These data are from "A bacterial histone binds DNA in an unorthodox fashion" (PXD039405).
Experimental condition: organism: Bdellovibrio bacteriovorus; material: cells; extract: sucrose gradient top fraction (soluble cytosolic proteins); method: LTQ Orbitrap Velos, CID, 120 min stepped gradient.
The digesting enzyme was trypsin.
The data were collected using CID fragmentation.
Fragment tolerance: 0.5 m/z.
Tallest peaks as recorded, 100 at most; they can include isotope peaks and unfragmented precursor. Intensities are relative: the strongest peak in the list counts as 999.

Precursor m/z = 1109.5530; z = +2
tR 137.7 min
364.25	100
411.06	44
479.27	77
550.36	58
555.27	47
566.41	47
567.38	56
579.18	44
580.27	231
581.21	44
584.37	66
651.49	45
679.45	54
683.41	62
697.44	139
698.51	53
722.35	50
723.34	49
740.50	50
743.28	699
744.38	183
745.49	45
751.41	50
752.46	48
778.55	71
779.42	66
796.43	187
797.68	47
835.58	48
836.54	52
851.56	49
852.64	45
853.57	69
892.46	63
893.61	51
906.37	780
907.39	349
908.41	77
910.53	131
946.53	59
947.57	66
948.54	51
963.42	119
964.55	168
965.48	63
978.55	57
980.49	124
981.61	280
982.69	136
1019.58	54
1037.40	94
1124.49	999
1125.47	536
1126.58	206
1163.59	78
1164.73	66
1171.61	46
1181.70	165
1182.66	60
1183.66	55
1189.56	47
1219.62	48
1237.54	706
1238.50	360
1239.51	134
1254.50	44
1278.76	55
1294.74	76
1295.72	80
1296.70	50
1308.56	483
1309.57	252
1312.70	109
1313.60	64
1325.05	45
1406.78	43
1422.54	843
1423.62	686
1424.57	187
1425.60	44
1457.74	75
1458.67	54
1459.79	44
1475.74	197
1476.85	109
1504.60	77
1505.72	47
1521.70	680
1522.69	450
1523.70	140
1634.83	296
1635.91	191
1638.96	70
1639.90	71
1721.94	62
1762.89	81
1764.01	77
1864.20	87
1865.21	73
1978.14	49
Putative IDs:
1. IQLTQIVNALSMYYTDC[+57.0215]GK: 99%
Modifications: carbamidomethylation on C17; Precursor mass error: +4.7 ppm; Share of listed intensity explained: 79%; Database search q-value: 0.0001; From protein: Type II secretion system core protein G (B9G79_10910, A0A1Z3N999); Protein positions: 47-65; Stretches of unproven order: I1-T4, C17-K19
Peaks accounted for: 364.25 -> y3, 479.27 -> y4, 580.27 -> y5, 743.28 -> y6, 906.37 -> y7, 1037.40 -> y8, 1124.49 -> y9, 1237.54 -> y10, 1308.56 -> y11, 1422.54 -> y12, 1521.70 -> y13, 1634.83 -> y14, 1762.89 -> y15, 584.37 -> b5, 697.44 -> b6, 796.43 -> b7, 910.53 -> b8, 981.61 -> b9, 1181.70 -> b11, 1312.70 -> b12, 1475.74 -> b13, 1638.96 -> b14, 1504.60 -> y13-NH3, 566.41 -> b5-H2O, 567.38 -> b5-NH3, 679.45 -> b6-H2O, 778.55 -> b7-H2O, 892.46 -> b8-H2O, 964.55 -> b9-NH3, 1294.74 -> b12-H2O, 1295.72 -> b12-NH3, 1457.74 -> b13-H2O, 1721.94 -> b15-H2O, 581.21 -> y5 13C, 698.51 -> b6 13C, 744.38 -> y6 13C, 907.39 -> y7 13C, 965.48 -> b9-NH3 13C, 982.69 -> b9 13C, 1125.47 -> y9 13C, 1182.66 -> b11 13C, 1238.50 -> y10 13C, 1296.70 -> b12-NH3 13C, 1309.57 -> y11 13C, 1313.60 -> b12 13C, 1423.62 -> y12 13C, 1458.67 -> b13-H2O 13C, 1476.85 -> b13 13C, 1505.72 -> y13-NH3 13C, 1522.69 -> y13 13C, 1635.91 -> y14 13C, 1639.90 -> b14 13C, 1764.01 -> y15 13C